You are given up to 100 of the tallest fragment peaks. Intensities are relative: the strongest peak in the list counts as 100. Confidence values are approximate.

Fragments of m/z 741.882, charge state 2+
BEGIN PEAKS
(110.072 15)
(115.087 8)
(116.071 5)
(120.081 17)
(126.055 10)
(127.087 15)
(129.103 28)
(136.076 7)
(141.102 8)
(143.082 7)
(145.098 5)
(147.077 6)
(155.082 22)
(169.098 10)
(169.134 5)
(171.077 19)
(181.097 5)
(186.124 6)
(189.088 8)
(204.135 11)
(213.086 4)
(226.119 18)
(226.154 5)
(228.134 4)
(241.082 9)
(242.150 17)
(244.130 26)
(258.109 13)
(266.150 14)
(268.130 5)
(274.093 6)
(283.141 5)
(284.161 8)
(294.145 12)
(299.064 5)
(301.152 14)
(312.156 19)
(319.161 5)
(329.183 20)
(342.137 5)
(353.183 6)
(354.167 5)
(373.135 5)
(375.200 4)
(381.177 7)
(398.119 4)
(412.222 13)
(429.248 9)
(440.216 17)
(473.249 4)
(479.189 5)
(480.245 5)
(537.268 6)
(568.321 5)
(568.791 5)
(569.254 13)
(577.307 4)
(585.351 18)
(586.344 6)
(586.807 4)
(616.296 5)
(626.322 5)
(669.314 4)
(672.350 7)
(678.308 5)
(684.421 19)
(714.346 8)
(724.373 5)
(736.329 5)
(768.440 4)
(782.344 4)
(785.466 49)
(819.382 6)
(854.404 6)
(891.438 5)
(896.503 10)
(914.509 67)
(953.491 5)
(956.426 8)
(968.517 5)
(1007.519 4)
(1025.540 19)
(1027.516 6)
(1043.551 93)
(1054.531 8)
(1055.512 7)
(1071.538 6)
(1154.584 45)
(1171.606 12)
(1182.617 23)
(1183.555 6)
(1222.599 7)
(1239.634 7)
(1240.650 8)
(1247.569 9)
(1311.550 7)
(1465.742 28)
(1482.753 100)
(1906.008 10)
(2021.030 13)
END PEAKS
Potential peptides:
  (pyro)-QSLQEETVRKGPAG - 0.99
Modified residues: cyclisation to pyroglutamate on the N-terminus
Intensity explained: 64%
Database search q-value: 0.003
Stretches of unproven order: Q1-L3, A13-G14
Interpreted peaks: 1482.753 prec; 1043.551 y(10); 914.509 y(9); 785.466 y(8); 1154.584 y(11)-NH3; 244.130 y(3); 1182.617 b(10); 155.082 GP internal; 329.183 SLQ internal; 171.077 a(2); 312.156 b(3); 1025.540 y(10)-H2O; 684.421 y(7); 585.351 y(6); 226.119 y(3)-H2O; 440.216 b(4); 242.150 LQ internal; 127.087 GP-CO internal; 301.152 y(4); 258.109 QE internal; 569.254 b(5); 412.222 y(5)-NH3; 294.145 b(3)-H2O; 1171.606 y(11); 169.098 PA internal; 896.503 y(9)-H2O; 429.248 y(5); 284.161 a(3); 141.102 PA-CO internal; 1054.531 b(9); 1239.634 b(11); 1222.599 b(11)-NH3; 186.124 KG internal; 147.077 y(2); 283.141 y(4)-H2O; 568.321 y(6)-NH3; 577.307 y(11)-H2O++; 768.440 y(8)-NH3

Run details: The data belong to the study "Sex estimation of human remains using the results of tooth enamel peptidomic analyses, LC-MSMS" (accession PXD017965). Material from Homo sapiens was analysed. Note that the peptides were measured with no protease digestion. What were the spectra measured on? Q Exactive.